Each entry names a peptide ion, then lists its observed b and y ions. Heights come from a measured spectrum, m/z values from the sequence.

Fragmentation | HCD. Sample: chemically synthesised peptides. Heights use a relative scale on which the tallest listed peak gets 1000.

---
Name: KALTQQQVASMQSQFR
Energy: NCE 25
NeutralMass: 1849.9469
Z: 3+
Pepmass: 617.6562
moz: [175.119,313.223,322.187,333.172,335.698,398.692,399.727,442.208,449.261,450.246,477.727,484.780,528.296,537.278,542.330,591.290,665.337,670.388,796.377,798.447,861.933,883.409,897.515,954.446,968.552,1053.515,1055.584]
i: [333,167,167,83,167,167,667,167,500,167,167,167,167,667,167,83,1000,167,417,667,167,1000,250,917,167,167,167]
label: ["y1","b3","y2","y5^2","b6^2","y6^2","b7^2","y7^2","b8^2","y3","y8^2","b9^2","b10^2","y4","b5","y10^2","y5","b6","y6","b7","y15^2","y7","b8","y8","b9","y9","b10"]

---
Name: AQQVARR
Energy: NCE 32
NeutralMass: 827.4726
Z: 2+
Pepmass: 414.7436
moz: [175.119,200.103,315.196,328.162,379.225,402.257,427.230,501.326,629.384,654.368]
i: [1000,660,270,270,360,180,80,230,300,280]
label: ["y1","b2","y5^2","b3","y6^2","y3","b4","y4","y5","b6"]

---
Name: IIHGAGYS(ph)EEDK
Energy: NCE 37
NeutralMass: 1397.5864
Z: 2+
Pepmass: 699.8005
moz: [147.113,227.175,262.140,364.234,391.182,421.256,492.293,520.225,549.314,586.716,712.378,1035.367]
i: [690,90,920,1000,290,160,150,200,80,120,70,40]
label: ["y1","b2","y2","b3","y3","b4","b5","y4","b6","y10^2","b7","y9"]

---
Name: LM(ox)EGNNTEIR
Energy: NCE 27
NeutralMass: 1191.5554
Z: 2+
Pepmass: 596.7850
moz: [175.119,261.127,288.203,390.169,417.246,447.191,466.725,518.293,540.243,561.234,632.336,675.277,746.379,803.401,905.367,932.443,1079.479]
i: [90,360,120,90,70,20,10,70,350,20,70,10,80,340,10,1000,50]
label: ["y1","b2","y2","b3","y3","b4","y8^2","y4","y9^2","b5","y5","b6","y6","y7","b8","y8","y9"]

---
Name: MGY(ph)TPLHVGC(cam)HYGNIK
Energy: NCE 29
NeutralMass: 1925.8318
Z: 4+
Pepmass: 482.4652
moz: [147.113,189.069,260.197,366.195,395.526,431.261,432.099,465.571,474.721,499.254,524.256,533.147,580.264,592.785,594.325,599.271,649.327,697.854,731.383,748.377,948.436,1047.504]
i: [370,50,60,110,40,250,40,140,260,200,260,150,160,520,300,770,60,1000,120,280,290,140]
label: ["y1","b2","y2","y6^2","y10^3","y4","b3","y12^3","y8^2","y13^3","y9^2","b4","y14^3","y10^2","y5","y15^3","y11^2","y12^2","y6","y13^2","y8","y9"]

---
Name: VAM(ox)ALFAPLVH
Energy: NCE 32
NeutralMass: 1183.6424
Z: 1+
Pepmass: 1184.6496
moz: [156.077,255.145,318.148,389.185,465.282,502.269,536.319,649.338,683.388,720.375,817.428]
i: [290,190,70,160,1000,120,230,180,100,180,50]
label: ["y1","y2","b3","b4","y4","b5","y5","b6","y6","b7","b8"]